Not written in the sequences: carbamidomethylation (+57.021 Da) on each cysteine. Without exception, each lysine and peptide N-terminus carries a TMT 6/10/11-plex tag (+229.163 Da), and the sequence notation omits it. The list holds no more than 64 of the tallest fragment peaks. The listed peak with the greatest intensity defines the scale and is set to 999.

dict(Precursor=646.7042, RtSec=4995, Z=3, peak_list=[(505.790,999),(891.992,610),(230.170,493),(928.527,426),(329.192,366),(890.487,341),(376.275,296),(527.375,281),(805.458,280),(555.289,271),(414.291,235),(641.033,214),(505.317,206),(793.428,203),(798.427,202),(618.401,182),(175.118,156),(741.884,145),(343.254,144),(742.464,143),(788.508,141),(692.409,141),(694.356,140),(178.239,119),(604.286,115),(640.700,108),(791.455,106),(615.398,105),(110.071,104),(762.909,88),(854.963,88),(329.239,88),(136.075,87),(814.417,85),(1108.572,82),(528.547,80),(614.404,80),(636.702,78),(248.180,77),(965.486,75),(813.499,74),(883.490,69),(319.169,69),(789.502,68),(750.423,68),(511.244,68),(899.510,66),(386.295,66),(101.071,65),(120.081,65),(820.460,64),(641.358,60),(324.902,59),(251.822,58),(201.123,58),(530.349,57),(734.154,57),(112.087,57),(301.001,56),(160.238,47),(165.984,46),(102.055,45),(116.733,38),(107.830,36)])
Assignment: LALSQADSLVRPEGPR (0.99)
Theoretical neutral mass: 1937.0897 Da
Explained intensity: 56%
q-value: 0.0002
Taxon: Felis catus
Neutral mass: 1937.091 Da
Peak identities: {"175.118": "y1 +R", "329.192": "y3 +GP", "555.289": "y5 +PE", "505.790": "y9²⁺", "762.909": "y14²⁺", "798.427": "y15²⁺ +A", "343.254": "b1 +L", "414.291": "b2 +A", "527.375": "b3 +L", "614.404": "b4 +S", "742.464": "b5 +Q", "813.499": "b6 +A", "928.527": "b7 +D", "692.409": "b11²⁺", "805.458": "b13²⁺ +PE", "694.356": "y6-NH3", "793.428": "y7-NH3", "1108.572": "y10-NH3", "386.295": "a2", "640.700": "prec-H2O³⁺", "641.033": "prec-NH3³⁺", "201.123": "LS internal", "101.071": "imm Q", "102.055": "imm E", "112.087": "imm R-NH3", "230.170": "tag ion"}

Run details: This one is from Felis catus. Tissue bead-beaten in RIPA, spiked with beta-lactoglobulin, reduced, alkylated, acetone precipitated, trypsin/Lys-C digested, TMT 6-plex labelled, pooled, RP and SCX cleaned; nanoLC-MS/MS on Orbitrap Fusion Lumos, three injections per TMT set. Sample conditions: material: kidney medulla. For digestion, trypsin was used. The mass spectrometer was Orbitrap Fusion Lumos.